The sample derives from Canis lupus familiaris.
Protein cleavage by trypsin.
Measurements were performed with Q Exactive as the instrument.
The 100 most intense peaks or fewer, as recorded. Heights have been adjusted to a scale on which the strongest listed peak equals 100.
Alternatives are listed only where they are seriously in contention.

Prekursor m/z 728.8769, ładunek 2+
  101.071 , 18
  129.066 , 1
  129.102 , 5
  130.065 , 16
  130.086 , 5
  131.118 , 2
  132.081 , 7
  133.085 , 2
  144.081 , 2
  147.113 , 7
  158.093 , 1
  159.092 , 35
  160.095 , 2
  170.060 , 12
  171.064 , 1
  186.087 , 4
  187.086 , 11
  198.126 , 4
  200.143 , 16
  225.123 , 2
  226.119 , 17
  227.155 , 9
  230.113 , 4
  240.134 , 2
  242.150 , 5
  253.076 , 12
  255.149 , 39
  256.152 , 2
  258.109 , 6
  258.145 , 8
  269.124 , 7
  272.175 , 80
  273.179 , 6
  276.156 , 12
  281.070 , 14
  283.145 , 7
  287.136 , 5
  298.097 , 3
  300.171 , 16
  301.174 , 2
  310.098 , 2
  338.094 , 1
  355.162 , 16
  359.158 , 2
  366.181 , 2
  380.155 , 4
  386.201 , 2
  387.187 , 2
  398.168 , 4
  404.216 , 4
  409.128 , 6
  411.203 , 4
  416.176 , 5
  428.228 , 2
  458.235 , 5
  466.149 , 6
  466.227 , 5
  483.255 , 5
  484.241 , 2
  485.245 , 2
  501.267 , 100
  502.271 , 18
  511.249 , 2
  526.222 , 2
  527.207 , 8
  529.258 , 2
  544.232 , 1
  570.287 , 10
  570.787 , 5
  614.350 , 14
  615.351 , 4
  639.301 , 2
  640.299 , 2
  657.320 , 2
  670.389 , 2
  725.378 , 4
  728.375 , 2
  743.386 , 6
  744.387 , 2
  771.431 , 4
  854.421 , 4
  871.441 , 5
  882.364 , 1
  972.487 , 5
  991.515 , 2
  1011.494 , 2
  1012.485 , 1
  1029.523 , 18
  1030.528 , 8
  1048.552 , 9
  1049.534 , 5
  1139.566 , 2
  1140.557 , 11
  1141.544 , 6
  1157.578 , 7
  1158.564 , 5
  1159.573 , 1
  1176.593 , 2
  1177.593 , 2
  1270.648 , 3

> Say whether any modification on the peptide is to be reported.
None.

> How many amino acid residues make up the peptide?
12 residues.

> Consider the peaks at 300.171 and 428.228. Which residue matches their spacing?
The match is glutamine (Q): gap 128.057, residue mass 128.059.

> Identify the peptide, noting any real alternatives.
WLQGTQELPQEK (confidence 99%)

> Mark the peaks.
[(101.071, "Q immonium"), (129.102, "y1-H2O"), (130.086, "y1-NH3"), (147.113, "y1"), (158.093, "QG-CO internal"), (159.092, "W immonium"), (160.095, "W immonium 13C"), (186.087, "QG internal"), (226.119, "PQ internal"), (230.113, "TQ internal"), (242.150, "LQ internal"), (258.109, "QE internal"), (258.145, "y2-H2O"), (269.124, "QGT-H2O internal"), (272.175, "a2"), (273.179, "a2 13C"), (276.156, "y2"), (287.136, "QGT internal"), (300.171, "b2"), (301.174, "b2 13C"), (355.162, "PQE internal"), (359.158, "TQE internal"), (386.201, "y3-H2O"), (387.187, "y3-NH3"), (404.216, "y3"), (411.203, "b3-NH3"), (416.176, "GTQE internal"), (428.228, "b3"), (483.255, "y4-H2O"), (484.241, "y4-NH3"), (501.267, "y4"), (502.271, "y4 13C"), (570.287, "y10-H2O 2+"), (570.787, "y10-H2O 2+ 13C"), (614.350, "y5"), (615.351, "y5 13C"), (725.378, "y6-H2O"), (743.386, "y6"), (744.387, "y6 13C"), (854.421, "y7-NH3"), (871.441, "y7"), (972.487, "y8"), (1011.494, "y9-H2O"), (1029.523, "y9"), (1030.528, "y9 13C"), (1139.566, "y10-H2O"), (1140.557, "y10-NH3"), (1157.578, "y10"), (1270.648, "y11")]

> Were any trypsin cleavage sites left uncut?
No site was missed.

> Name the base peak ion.
For m/z 501.267, the assignment is y4: the last 4 residues (PQEK), charge 1+.

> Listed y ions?
y1, y2, y3, y4, y5, y6, y7, y8, y9, y10 and y11.

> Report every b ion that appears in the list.
b2 and b3.